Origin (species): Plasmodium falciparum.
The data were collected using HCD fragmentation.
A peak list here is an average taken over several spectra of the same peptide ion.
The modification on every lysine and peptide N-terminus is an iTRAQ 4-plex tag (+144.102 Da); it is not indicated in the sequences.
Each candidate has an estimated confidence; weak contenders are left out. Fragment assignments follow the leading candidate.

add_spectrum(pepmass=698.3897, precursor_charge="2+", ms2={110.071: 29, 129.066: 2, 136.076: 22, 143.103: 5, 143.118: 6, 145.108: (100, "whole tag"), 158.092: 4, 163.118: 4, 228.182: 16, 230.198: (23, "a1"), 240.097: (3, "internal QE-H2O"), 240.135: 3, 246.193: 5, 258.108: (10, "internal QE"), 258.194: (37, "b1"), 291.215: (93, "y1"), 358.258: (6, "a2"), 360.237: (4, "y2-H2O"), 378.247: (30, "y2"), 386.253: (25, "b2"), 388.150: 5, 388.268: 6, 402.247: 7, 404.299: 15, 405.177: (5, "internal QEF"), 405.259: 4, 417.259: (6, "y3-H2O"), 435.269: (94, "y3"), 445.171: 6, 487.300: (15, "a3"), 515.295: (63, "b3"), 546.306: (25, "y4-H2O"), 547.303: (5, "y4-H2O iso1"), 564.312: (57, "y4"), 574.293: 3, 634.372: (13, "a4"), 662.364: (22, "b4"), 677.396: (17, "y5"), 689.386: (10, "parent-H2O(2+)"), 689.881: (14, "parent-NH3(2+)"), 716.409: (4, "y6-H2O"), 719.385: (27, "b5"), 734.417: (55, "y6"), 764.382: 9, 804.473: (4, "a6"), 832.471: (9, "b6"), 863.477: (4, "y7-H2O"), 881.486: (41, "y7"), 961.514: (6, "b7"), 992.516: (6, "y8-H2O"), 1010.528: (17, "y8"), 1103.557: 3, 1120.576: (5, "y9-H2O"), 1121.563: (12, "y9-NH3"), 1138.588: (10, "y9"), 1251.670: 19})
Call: LQEFGIEGSK
Reliability: almost certain
PTMs: only the fixed ones
Formula: C57[13C]6H102N14[15N]2O19
Intensity explained: 84%
Cleavages seen: 9 of 9
Order taken from the database: none